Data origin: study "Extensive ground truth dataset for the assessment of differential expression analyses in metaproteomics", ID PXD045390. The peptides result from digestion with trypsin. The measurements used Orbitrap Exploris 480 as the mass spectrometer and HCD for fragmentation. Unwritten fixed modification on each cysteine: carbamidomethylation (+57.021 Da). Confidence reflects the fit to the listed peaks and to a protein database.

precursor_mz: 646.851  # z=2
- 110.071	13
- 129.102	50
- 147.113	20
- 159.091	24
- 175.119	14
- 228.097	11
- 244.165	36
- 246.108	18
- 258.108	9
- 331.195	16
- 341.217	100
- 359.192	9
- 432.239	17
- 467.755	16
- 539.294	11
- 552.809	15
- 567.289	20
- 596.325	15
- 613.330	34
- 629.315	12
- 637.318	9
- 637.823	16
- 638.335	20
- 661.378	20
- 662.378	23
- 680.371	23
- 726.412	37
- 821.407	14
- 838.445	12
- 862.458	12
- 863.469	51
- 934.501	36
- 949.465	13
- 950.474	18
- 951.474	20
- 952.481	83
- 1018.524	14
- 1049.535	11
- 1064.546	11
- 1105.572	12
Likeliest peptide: TSGLAHLSANPPK
Conf.: 0.99
Runners-up: none
Modified residues: none | Explained intensity: 74% | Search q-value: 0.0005 | Neutral mass: 1291.687 Da | Order taken from the database: S8-A9
Peak assignments: y1 (147.11); y2 (244.17); y3 (341.22); y6 (613.33); y7 (726.41); y8 (863.47); y8²⁺ (432.24); y9 (934.50); y9²⁺ (467.76); y11²⁺ (552.81); y12²⁺ (596.33); b3 (246.11); b4 (359.19); b6 (567.29); b7 (680.37); b9 (838.45); b10 (952.48); b11 (1049.54); y1-H2O (129.10); b3-H2O (228.10); a4 (331.20); a6 (539.29); precursor-NH3²⁺ (638.34); Imm-H (110.07)